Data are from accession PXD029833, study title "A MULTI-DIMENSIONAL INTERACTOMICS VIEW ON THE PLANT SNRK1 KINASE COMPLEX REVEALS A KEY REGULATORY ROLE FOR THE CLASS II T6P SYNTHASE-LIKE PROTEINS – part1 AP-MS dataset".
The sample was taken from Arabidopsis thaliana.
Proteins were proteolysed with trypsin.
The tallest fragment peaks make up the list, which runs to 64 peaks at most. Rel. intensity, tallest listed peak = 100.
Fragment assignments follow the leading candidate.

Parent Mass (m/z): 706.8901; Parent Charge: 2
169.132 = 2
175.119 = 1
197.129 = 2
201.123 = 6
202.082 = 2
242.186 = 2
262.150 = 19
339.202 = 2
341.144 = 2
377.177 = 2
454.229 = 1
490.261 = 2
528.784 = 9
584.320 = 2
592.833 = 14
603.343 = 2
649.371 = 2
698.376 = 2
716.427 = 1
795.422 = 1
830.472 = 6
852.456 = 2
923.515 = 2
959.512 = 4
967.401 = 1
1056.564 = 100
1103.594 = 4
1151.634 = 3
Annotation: 175.119: y1 +R; 262.150: y2 +S; 377.177: y3 +D; 490.261: y4 +L; 603.343: y5 +L; 716.427: y6 +L; 830.472: y7 +N; 959.512: y8 +E; 1056.564: y9 +P; 528.784: y9++; 592.833: y10++ +K; 649.371: y11++ +L; 923.515: b8; 1151.634: b10 +LD; 584.320: y10-NH3++; 339.202: b3-H2O; 201.123: a2; 698.376: prec-NH3++; 242.186: int(LK); 341.144: int(PEN); 454.229: int(PENL)
Peptide: DLKPENLLLDSR (very strong, 99%)
Modifications: none
Calculated monoisotopic mass: 1411.7671 Da
Matched intensity: 93%
Backbone bonds with an ion: 11 of 11
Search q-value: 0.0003
Residues whose order the peaks leave open: none